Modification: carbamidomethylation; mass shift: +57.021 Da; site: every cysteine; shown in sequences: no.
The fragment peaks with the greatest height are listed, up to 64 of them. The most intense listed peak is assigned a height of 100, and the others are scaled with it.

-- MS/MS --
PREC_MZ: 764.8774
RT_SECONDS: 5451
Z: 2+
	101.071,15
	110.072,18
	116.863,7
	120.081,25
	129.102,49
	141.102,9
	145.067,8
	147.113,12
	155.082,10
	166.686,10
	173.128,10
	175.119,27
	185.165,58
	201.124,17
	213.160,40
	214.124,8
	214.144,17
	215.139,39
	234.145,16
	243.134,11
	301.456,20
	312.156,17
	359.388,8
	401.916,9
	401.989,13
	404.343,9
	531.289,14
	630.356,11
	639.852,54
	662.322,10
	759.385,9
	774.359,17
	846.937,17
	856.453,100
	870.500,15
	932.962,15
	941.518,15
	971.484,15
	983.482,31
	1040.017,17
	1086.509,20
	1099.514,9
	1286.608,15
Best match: ELSLDDPEVEQVR (firm)
Modifications: none
Monoisotopic mass: 1527.7417 Da
Precursor mass error: -0.9 ppm
Bonds covered: 7 of 12
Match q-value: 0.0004
Residues the ladder does not order: E1-L2, S3-L4, P7-E8, E10-V12
Ions assigned: {"y7": 856.453, "a2": 215.139, "y1": 175.119, "y9": 1086.509, "b3-H2O": 312.156, "y8": 971.484, "y11": 1286.608, "Imm-Q": 101.071, "y4": 531.289, "b2": 243.134, "y5": 630.356}

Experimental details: The sample was prepared from Sus scrofa domesticus. Enzyme used for proteolysis: trypsin. Mass spectrometer Q Exactive HF, fragmentation HCD.